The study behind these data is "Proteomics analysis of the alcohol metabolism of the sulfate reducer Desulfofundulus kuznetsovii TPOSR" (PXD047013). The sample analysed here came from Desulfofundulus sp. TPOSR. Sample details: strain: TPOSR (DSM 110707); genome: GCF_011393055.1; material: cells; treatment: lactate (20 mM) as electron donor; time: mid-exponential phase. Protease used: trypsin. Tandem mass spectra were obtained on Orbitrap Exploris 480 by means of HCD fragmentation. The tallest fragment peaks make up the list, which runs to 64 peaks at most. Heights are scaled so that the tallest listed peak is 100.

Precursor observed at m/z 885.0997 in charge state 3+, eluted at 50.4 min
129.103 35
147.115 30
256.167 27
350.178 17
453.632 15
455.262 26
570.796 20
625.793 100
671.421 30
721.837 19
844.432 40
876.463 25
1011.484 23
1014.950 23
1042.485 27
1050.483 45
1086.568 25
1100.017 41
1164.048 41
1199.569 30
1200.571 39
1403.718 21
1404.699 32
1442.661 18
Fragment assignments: y1 +K at 147.115, y13 at 1403.718, y20(2+) at 1050.483, y21(2+) +V at 1100.017, y22(2+) +Q at 1164.048, y23(2+) +A at 1199.569, b3 +AAI at 256.167, b5 +AQ at 455.262, y1-18 at 129.103
Top hit: AAIAQVASISANDPSIGELISEAMEK + a calcium ion in place of two protons (+37.947 Da) (site open) (low)
Observed mass: 2652.277 Da